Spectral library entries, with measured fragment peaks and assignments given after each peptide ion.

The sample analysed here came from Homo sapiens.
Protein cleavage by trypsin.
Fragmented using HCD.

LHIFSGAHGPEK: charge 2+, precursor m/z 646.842
101.072 16
102.055 47 imm. E
110.072 224 imm. H
129.103 226 y1-H2O
130.087 21 y1-NH3
138.066 21
145.061 41 int SG
147.113 55 y1
166.061 210
166.074 15
173.056 57
175.119 58
178.134 58
198.123 22
216.134 94
217.082 76
223.156 250 a2
227.103 24 int PE
234.124 211
244.093 16
251.150 999 b2
258.147 19 y2-H2O
274.188 91
288.120 147
359.156 27
364.234 357 b3
373.209 52 y3
430.231 155 y4
453.222 15
454.212 17
482.307 98
500.228 15
511.295 20
538.299 63
553.208 38
557.249 22
567.290 94 y5
581.293 19 y11-H2O++
585.315 19
590.299 119 y11++
601.276 15
613.309 23
621.335 22
638.333 21 y6
660.320 16
670.328 22
695.351 88 y7
718.388 440
782.378 168 y8
783.370 71
801.351 16
835.456 17
846.479 59
848.440 62
883.952 48
884.459 71
911.433 62 y9-H2O
914.430 19
929.450 516 y9
933.512 109
1004.549 52
1024.519 55 y10-H2O
1042.532 602 y10
1042.757 21
Conf.: 0.99

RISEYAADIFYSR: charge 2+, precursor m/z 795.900
120.081 210 imm. F
129.103 91
130.087 50
133.086 71
136.076 147 imm. Y
147.113 85
157.109 59 y1-H2O
158.093 44 y1-NH3
173.129 39 int IS-CO
175.119 242 y1
183.149 35
185.129 47
185.165 44
188.056 32
201.123 49 int IS
213.160 37
219.150 187
225.172 75
228.134 50
245.125 57 y2-NH3
247.145 118
261.160 38 int IF
284.197 32
288.204 74
408.188 43 y3-NH3
425.217 30 y3
469.242 34 b4-NH3
484.288 37
486.272 63 b4
501.318 96
572.282 41 y4
597.335 28
603.319 28
630.358 130
685.368 424 y5
743.442 289
753.373 34
778.389 44
781.398 29
786.896 73 p-H2O++
787.389 386 p-NH3++
834.447 40
871.431 28 y7
889.403 89 b8-NH3
890.391 29
890.521 34
906.434 452 b8
942.473 36 y8
989.580 999
1005.546 78
1019.516 94 b9
1075.618 74
1105.533 77 y9
1138.580 29
1166.586 75 b10
1193.521 28
1274.612 30
1321.604 62 y11
1330.644 35
1395.731 37
1396.735 42
1416.673 36 b12
1434.693 72 y12
1532.752 43
Conf.: 0.99